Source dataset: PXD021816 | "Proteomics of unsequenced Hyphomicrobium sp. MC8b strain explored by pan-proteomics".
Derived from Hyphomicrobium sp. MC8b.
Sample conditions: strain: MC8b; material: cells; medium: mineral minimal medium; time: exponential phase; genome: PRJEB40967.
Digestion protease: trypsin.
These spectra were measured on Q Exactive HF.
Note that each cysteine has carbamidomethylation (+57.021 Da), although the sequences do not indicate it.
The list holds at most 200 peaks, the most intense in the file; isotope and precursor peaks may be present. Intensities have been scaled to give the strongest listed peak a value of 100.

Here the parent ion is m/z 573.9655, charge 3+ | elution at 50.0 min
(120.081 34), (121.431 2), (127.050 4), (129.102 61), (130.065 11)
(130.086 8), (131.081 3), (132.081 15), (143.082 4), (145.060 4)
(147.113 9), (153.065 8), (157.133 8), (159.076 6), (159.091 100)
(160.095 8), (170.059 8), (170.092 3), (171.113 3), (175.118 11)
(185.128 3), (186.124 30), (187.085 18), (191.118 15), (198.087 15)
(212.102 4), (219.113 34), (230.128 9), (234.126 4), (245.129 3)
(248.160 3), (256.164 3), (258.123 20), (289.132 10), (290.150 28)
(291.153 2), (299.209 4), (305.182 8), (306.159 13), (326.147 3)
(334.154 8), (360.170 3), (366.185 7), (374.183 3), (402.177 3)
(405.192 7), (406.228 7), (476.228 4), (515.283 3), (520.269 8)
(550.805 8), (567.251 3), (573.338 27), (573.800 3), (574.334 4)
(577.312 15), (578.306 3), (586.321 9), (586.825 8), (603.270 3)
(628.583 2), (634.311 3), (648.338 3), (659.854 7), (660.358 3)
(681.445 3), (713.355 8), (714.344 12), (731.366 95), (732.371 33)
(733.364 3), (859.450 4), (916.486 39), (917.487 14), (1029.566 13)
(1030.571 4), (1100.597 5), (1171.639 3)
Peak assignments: 159.091 [W immonium] | 731.366 [y7] | 129.102 [y1-H2O] | 916.486 [y9] | 120.081 [F immonium] | 219.113 [internal FA] | 732.371 [y7+i] | 186.124 [internal GK] | 290.150 [internal FAA] | 258.123 [internal AW] | 191.118 [internal FA-CO] | 577.312 [y12-H2O²⁺] | 198.087 [b3-H2O] | 917.487 [y9+i] | 306.159 [internal WF-CO] | 1029.566 [y10] | 714.344 [y7-NH3] | 586.321 [y12²⁺] | 230.128 [internal AW-CO] | 147.113 [y1] | 550.805 [y11²⁺] | 160.095 [W immonium+i] | 130.086 [y1-NH3] | 713.355 [y7-H2O] | 157.133 [internal AL-CO] | 520.269 [y5] | 586.825 [y12²⁺+i] | 305.182 [y3] | 334.154 [internal WF] | 659.854 [y13²⁺] | 406.228 [y4] | 366.185 [y7²⁺] | 405.192 [internal AWF] | 159.076 [internal SA] | 1100.597 [y11] | 1030.571 [y10+i] | 145.060 [b2] | 127.050 [b2-H2O] | 143.082 [internal AA] | 299.209 [internal LGK] | 476.228 [internal AWFA] | 859.450 [y8] | 212.102 [internal PN] | 660.358 [y13²⁺+i] | 131.081 [internal SA-CO] | 326.147 [internal PNN] | 374.183 [a4] | 1171.639 [y12] | 185.128 [internal AL] | 171.113 [internal LG] | 402.177 [b4] | 634.311 [y6] | 248.160 [y2] | 256.164 [internal AAL] | 515.283 [y10²⁺] | 291.153 [internal FAA+i]
Match: GSAWFAALGKPNNTGTK 99%
PTMs: none
Calculated mass: 1718.8740 Da
Mass error: +0.4 ppm
Matched intensity: 84%
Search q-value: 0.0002
Source protein: NADH-quinone oxidoreductase subunit F (SAMN04488557_2062, A0A1I7NG43)
Protein positions: 223-239
Order not shown by the fragments: G1-S2, A3-W4